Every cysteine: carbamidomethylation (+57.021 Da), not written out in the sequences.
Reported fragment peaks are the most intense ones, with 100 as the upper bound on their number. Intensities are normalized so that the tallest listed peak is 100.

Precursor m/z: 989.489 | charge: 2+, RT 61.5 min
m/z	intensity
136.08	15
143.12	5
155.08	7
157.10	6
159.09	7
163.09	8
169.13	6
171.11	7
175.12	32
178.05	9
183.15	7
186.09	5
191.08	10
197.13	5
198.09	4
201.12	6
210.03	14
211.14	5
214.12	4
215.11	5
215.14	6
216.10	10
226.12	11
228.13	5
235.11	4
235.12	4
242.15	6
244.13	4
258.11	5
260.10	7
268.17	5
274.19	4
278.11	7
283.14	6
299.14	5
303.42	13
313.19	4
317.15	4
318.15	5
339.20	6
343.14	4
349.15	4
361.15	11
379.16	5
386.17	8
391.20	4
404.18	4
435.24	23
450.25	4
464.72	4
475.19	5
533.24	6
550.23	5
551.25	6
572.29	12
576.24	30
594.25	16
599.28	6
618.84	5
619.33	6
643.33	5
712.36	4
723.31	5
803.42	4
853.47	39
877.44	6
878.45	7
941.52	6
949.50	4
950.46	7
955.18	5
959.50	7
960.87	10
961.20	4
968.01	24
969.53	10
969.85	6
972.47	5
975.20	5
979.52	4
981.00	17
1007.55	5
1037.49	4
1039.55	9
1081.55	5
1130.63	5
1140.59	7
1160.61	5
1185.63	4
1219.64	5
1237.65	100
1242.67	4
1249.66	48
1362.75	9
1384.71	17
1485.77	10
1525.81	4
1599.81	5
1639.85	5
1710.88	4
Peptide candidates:
- (+43.01)-FSTNTFPTWPLAHPYR (prob. 90%)
Mods: carbamylation on the N-terminus
Backbone bonds with an ion: 13 of 15
From protein: Glutamate synthase [NADPH] large chain (gltB, A0A0S4KWY8)
Residues the ladder does not order: P10-L11, P14-Y15
Fragment ions:
ion	m/z
y1	175.12
y3	435.24
y4	572.29
y5	643.33
y7	853.47
y8	1039.55
y9	1140.59
y10	1237.65
y10 2+	619.33
y11	1384.71
y12	1485.77
y13	1599.81
b1	191.08
b2	278.11
b3	379.16
b5	594.25
y10-H2O	1219.64
b2-H2O	260.10
b3-H2O	361.15
b4-H2O	475.19
b5-H2O	576.24
b6-H2O	723.31
a1	163.09
int. PL-CO	183.15
int. TN-H2O	198.09
int. PL	211.14
int. TN	216.10
int. HP	235.12
int. TNT-H2O	299.14
int. TNT	317.15
int. STNT	404.18
immonium Y	136.08
immonium W	159.09

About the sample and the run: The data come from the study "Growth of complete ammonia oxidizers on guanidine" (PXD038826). The sample originates from Candidatus Nitrospira inopinata. Proteins were proteolysed with trypsin. Instrument: Q Exactive HF; fragmentation: HCD.